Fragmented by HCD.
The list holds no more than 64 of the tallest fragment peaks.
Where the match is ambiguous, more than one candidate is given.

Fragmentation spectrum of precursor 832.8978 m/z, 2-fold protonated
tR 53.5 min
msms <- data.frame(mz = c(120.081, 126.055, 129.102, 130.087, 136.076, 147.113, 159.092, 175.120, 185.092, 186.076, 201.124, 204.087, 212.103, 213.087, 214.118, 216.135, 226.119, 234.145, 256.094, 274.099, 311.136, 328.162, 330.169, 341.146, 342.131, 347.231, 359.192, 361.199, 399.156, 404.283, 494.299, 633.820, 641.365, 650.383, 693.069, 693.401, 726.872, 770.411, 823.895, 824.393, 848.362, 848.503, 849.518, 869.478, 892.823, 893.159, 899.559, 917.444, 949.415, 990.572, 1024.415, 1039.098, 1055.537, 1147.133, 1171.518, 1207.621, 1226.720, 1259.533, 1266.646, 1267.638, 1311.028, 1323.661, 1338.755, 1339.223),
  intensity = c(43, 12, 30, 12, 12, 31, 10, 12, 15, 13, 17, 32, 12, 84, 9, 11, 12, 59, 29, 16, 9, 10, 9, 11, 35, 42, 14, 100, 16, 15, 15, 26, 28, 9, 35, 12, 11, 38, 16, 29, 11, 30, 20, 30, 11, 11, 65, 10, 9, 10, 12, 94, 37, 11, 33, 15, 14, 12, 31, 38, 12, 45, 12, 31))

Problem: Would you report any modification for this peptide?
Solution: Yes, this peptide has deamidation on Q3.

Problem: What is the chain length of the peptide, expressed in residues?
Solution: A total of 15 residues.

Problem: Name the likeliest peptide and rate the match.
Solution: PDQ[Deamidated]GPNGEVEFFLSK
Match confidence: confident, 99%

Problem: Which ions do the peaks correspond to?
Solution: F immonium (120.081), y1-H2O (129.102), y1-NH3 (130.087), y1 (147.113), a2 (185.092), LS internal (201.124), PN internal (212.103), b2 (213.087), y2-H2O (216.135), y2 (234.145), b3 (342.131), y3 (347.231), b4 (399.156), y4 (494.299), y11 2+ (633.820), y5 (641.365), y6 (770.411), precursor-H2O 2+ (823.895), precursor-NH3 2+ (824.393), y7 (869.478), b10 (1024.415), y9 (1055.537), y11 (1266.646), y12 (1323.661)

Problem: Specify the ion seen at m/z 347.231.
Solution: Identity of m/z 347.231: y3 - the last 3 residues (LSK), charge 1+.